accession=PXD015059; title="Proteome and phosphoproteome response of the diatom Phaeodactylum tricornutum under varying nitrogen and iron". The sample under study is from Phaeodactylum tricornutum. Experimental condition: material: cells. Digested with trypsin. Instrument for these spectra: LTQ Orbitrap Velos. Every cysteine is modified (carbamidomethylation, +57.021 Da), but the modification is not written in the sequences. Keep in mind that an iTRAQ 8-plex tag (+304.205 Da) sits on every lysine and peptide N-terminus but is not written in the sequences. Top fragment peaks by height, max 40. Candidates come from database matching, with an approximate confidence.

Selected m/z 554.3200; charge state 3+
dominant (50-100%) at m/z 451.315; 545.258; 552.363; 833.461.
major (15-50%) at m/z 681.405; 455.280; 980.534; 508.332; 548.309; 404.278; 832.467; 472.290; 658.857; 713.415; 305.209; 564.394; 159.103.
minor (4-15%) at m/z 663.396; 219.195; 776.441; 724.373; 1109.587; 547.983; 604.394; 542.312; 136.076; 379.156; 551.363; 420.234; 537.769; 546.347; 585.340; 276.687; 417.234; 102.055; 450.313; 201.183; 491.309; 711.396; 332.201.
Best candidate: VSLGDGFETK
Reliability: secure
PTMs: only the fixed ones; Error: +5.3 ppm; Explained intensity: 52%; Bonds covered: 8 of 9; Protein's organism: Phaeodactylum tricornutum; Measured neutral mass: 1659.938 Da
Fragment ions: 451.315: y1+; 552.363: y2+; 833.461: b6+; 681.405: y3+; 980.534: b7+; 548.309: precursor-H2O+++; 404.278: b1+; 305.209: cleaved tag; 663.396: y3-H2O+; 776.441: b5+; 604.394: b3+; 276.687: y2++; 102.055: imm E; 491.309: b2+; 332.201: y3-H2O++